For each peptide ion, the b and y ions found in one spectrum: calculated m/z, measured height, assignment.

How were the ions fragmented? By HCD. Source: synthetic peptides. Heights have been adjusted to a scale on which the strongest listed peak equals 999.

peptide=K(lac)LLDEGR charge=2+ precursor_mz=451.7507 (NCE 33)
175.119 209 [y1]; 232.140 204 [y2]; 314.207 95 [b2]; 361.183 469 [y3]; 427.292 43 [b3]; 476.210 248 [y4]
589.294 999 [y5]; 702.378 468 [y6]

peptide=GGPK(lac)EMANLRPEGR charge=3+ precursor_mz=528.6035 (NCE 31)
115.050 135 [b2]; 175.119 472 [y1]; 181.095 34 [y3^2]; 212.103 59 [b3]; 229.622 20 [y4^2]; 232.140 261 [y2]
307.672 75 [y5^2]; 412.219 142 [b4]; 456.754 275 [y8^2]; 458.236 239 [y4]; 522.274 589 [y9^2]; 541.262 46 [b5]
563.787 38 [b10^2]; 586.796 999 [y10^2]; 672.302 21 [b6]; 686.854 869 [y11^2]; 727.421 14 [y6]; 735.380 528 [y12^2]

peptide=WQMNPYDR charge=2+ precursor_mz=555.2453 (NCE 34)
175.119 999 [y1]; 315.145 158 [b2]; 446.186 78 [b3]; 550.262 326 [y4]; 664.305 220 [y5]; 795.345 842 [y6]
923.404 186 [y7]

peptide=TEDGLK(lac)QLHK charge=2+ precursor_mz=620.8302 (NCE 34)
147.113 999 [y1]; 231.098 141 [b2]; 284.172 114 [y2]; 346.124 31 [b3]; 397.256 44 [y3]; 403.146 23 [b4]
448.272 39 [y7^2]; 505.785 26 [y8^2]; 525.314 44 [y4]; 716.346 23 [b6]; 725.430 64 [y5]; 838.515 39 [y6]
895.536 93 [y7]; 1010.563 196 [y8]

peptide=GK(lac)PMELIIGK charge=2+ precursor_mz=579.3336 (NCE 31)
147.113 73 [y1]; 204.134 141 [y2]; 258.145 591 [b2]; 317.218 131 [y3]; 355.198 8 [b3]; 402.238 2 [y7^2]
421.228 4 [b7^2]; 430.302 81 [y4]; 450.765 453 [y8^2]; 486.238 6 [b4]; 543.386 66 [y5]; 550.823 7 [y9^2]
615.281 4 [b5]; 672.429 112 [y6]; 728.365 7 [b6]; 803.470 126 [y7]; 841.449 11 [b7]; 900.522 999 [y8]
1011.554 2 [b9]

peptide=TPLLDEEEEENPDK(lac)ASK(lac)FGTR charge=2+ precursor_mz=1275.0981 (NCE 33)
175.119 143 [y1]; 199.108 221 [b2]; 312.192 538 [b3]; 333.188 208 [y3]; 425.276 163 [b4]; 480.257 247 [y4]
540.303 201 [b5]; 669.345 93 [b6]; 680.373 81 [y5]; 767.405 324 [y6]; 798.388 125 [b7]; 838.442 288 [y7]
927.431 104 [b8]; 1038.558 487 [y8]; 1153.585 91 [y9]; 1250.638 999 [y10]; 1364.680 277 [y11]; 1493.723 232 [y12]
1622.766 182 [y13]; 1751.808 147 [y14]

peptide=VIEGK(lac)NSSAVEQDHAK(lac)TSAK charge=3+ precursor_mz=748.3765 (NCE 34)
147.113 572 [y1]; 213.160 999 [b2]; 218.150 198 [y2]; 300.174 108 [b5^2]; 305.182 335 [y3]; 342.202 69 [b3]
406.230 401 [y4]; 593.789 188 [y10^2]; 606.346 349 [y5]; 643.323 277 [y11^2]; 677.383 348 [y6]; 678.841 251 [y12^2]
722.357 368 [y13^2]; 765.873 647 [y14^2]; 814.442 369 [y7]; 822.895 799 [y15^2]; 922.953 120 [y16^2]; 929.469 440 [y8]
951.464 374 [y17^2]; 1015.985 262 [y18^2]; 1057.527 392 [y9]; 1186.570 998 [y10]; 1285.638 613 [y11]; 1356.675 445 [y12]
1443.707 356 [y13]; 1530.739 268 [y14]; 1644.782 146 [y15]

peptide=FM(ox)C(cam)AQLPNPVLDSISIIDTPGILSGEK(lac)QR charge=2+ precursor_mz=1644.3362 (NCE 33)
175.119 397 [y1]; 295.111 265 [b2]; 503.294 240 [y3]; 689.358 139 [y5]; 776.390 479 [y6]; 889.474 392 [y7]
1156.632 964 [y10]; 1257.680 999 [y11]; 1372.707 358 [y12]; 1485.791 558 [y13]; 1685.907 185 [y15]

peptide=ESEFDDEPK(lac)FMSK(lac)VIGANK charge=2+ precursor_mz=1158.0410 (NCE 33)
147.113 187 [y1]; 217.082 134 [b2]; 261.156 350 [y2]; 332.193 197 [y3]; 346.124 284 [b3]; 389.214 999 [y4]
502.298 572 [y5]; 601.367 354 [y6]; 732.400 188 [y12^2]; 801.483 187 [y7]; 888.515 445 [y8]; 1019.555 253 [y9]
1166.624 372 [y10]; 1463.793 969 [y12]

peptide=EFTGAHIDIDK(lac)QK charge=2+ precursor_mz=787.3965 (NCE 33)
147.113 999 [y1]; 275.171 319 [y2]; 475.287 375 [y3]; 590.314 218 [y4]; 643.283 218 [b6]; 649.341 163 [y11^2]
703.398 163 [y5]; 714.344 474 [b12^2]; 756.367 152 [b7]; 818.425 363 [y6]; 871.394 282 [b8]; 931.509 152 [y7]
1068.568 277 [y8]

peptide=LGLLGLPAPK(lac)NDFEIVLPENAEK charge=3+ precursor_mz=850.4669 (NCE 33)
147.113 47 [y1]; 171.113 33 [b2]; 231.121 13 [y4^2]; 276.155 23 [y2]; 284.197 182 [b3]; 344.169 62 [y6^2]
347.193 42 [y3]; 397.281 36 [b4]; 400.711 11 [y7^2]; 454.302 220 [b5]; 461.235 130 [y4]; 567.386 167 [b6]
590.278 37 [y5]; 664.439 20 [b7]; 687.331 999 [y6]; 735.476 100 [b8]; 800.415 408 [y7]; 899.483 323 [y8]
907.962 50 [y15^2]; 992.007 10 [y17^2]; 1012.567 144 [y9]; 1032.645 12 [b10]; 1141.610 72 [y10]; 1261.715 46 [b12]
1288.678 151 [y11]; 1403.705 17 [y12]; 1408.783 17 [b13]; 1517.748 23 [y13]; 1537.826 74 [b14]

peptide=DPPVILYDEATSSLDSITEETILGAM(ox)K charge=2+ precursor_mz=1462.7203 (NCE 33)
147.113 37 [y1]; 213.087 240 [b2]; 294.148 214 [y2]; 310.140 633 [b3]; 365.185 99 [y3]; 409.208 999 [b4]
422.207 509 [y4]; 522.292 793 [b5]; 535.291 390 [y5]; 635.376 828 [b6]; 648.375 116 [y6]; 749.423 194 [y7]
798.440 483 [b7]; 913.467 124 [b8]; 1007.508 94 [y9]; 1042.509 215 [b9]; 1108.555 234 [y10]; 1113.546 194 [b10]
1214.594 79 [b11]; 1308.672 158 [y12]; 1423.698 82 [y13]; 1536.783 94 [y14]; 1623.815 131 [y15]; 1710.847 69 [y16]
1811.894 51 [y17]